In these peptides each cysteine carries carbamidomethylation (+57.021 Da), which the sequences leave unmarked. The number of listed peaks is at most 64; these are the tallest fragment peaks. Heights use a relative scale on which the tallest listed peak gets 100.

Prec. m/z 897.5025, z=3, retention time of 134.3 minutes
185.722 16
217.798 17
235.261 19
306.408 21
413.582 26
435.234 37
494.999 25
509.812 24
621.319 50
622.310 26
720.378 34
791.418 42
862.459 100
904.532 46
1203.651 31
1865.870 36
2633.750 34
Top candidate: LRPGLAAGPALIANGDELVAAVWPYR (very likely)
Chemical formula: C124H196N34O33; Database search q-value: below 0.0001
Assignments: 862.459 is y7; 621.319 is y4; 904.532 is b10; 791.418 is y6; 435.234 is y3; 720.378 is y5; 1203.651 is y10

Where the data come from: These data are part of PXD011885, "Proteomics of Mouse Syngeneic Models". The sample is from Mus musculus. Experimental condition: strain: RENCA; tumor type: renal cancer; extract: membrane-enriched fraction. The proteins had been digested by trypsin. MS/MS on Q Exactive, fragmentation by HCD.